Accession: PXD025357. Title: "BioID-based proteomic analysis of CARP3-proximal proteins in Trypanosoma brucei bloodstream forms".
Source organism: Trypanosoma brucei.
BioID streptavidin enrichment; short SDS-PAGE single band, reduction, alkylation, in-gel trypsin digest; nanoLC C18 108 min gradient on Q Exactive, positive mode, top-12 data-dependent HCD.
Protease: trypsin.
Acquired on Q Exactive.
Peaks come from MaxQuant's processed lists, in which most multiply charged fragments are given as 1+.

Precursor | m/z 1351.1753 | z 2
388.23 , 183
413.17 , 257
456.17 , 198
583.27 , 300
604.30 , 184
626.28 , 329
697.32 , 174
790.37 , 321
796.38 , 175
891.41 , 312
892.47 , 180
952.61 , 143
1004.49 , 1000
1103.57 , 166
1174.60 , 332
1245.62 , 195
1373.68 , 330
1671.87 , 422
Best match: GINPDEAVAYGAAVQAAVLTGESEVGGR
Confidence: 0.90
Could also be: none close
Modifications: none
Theoretical neutral mass: 2700.3355 Da
Precursor mass error: +0.2 ppm
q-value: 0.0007
Neutral mass: 2700.336 Da
Residues whose order the peaks leave open: G1-E6, A9-Y10, G11-V14, Q15-A16, G21-E22, S23-E24, V25-R28
Assignments: {"388.23": "y4", "604.30": "y6", "790.37": "y8", "891.41": "y9", "1004.49": "y10", "1103.57": "y11", "1174.60": "y12", "1373.68": "y14", "1671.87": "y18", "626.28": "b6", "697.32": "b7", "796.38": "b8", "413.17": "PDEA internal", "456.17": "NPDE internal", "583.27": "PDEAVA internal"}